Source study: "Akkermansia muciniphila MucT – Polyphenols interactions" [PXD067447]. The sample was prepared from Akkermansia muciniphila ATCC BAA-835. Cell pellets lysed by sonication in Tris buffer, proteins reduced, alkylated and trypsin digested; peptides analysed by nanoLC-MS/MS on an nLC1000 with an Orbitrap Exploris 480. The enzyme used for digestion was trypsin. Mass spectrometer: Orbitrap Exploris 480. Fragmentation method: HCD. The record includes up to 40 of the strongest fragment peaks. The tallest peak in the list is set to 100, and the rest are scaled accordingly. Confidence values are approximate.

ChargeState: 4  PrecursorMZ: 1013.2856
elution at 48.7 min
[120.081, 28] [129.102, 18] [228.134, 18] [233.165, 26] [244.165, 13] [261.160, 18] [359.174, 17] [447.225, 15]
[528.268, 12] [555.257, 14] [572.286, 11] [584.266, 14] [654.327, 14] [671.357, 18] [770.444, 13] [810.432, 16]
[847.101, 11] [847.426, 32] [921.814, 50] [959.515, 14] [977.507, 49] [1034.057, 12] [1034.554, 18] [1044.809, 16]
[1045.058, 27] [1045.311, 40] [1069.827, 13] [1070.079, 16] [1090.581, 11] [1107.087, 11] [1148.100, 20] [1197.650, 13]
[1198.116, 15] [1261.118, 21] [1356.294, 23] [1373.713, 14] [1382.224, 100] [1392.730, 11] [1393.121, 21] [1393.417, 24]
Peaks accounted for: 977.507 y16++ | 1034.057 y17++ | 1090.581 y18++ | 1148.100 y19++ | 1197.650 y20++ | 1382.224 y24++ | 921.814 y24+++ | 959.515 y25+++ | 228.134 b3 | 359.174 b4 | 572.286 b6 | 671.357 b7 | 129.102 y1-H2O | 1373.713 y24-NH3++ | 555.257 b6-NH3 | 654.327 b7-NH3 | 810.432 b9-NH3 | 233.165 internal FL-CO | 261.160 internal FL | 447.225 internal VEAF | 584.266 internal PGSQVD | 120.081 immonium F | 1034.554 y17++ 13C
Best match: GGLMVNVGVEAFLPGSQVDIIPPRDLNEYVGKVYEFK
Estimated confidence: very likely, 90%
Modifications: none; Precursor error: +4.0 ppm; Intensity explained: 62%; Taxon: Akkermansia muciniphila; Order taken from the database: G1-L3, V5-N6, G8-F12, P14-Q17, P22-K37